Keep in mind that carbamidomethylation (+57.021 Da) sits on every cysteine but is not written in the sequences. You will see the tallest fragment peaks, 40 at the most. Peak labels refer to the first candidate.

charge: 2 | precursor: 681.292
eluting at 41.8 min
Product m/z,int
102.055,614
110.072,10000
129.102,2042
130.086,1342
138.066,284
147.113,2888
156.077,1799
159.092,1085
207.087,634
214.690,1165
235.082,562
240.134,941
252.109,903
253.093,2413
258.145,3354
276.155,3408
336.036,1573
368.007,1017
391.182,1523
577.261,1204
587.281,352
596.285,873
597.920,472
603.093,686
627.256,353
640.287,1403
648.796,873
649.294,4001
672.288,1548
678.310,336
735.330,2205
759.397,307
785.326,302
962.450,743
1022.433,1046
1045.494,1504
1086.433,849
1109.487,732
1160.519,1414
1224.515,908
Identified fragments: y1 147.113, y2 276.155, y3 391.182, y4 577.261, y5 678.310, y6 735.330, y8 962.450, y9 1109.487, y10 1224.515, b2 253.093, b5 627.256, b7 785.326, b9 1086.433, y1-18 129.102, y1-17 130.086, y2-18 258.145, y9-64 1045.494, y10-64 1160.519, b2-18 235.082, b9-64 1022.433, parent-64^2 649.294, parent-18^2 672.288, imm E 102.055, imm H 110.072, imm W 159.092
Leading candidate: HN[Deamidated]M[Oxidation]NIGTWDEK, 99%
Modifications: deamidation on N2 and oxidation on M3; Molecular formula: C57H84N16O21S; Monoisotopic mass: 1360.5718 Da; Backbone bonds with an ion: 9 of 10; Source protein: YTH domain-containing family protein 3 (Ythdf3, Q8BYK6); Species: Mus musculus; Precursor neutral mass: 1360.569 Da; Order not fixed by the main ion series: N4-I5

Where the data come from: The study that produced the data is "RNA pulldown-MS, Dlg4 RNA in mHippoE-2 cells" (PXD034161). The sample comes from Mus musculus. Conditions of this sample: strain: mHippoE-2; material: hippocampal cell line lysate; extract: RNA pulldown, streptavidin-agarose, biotin elution. The peptides come from proteins digested with trypsin. The data come from Q Exactive HF.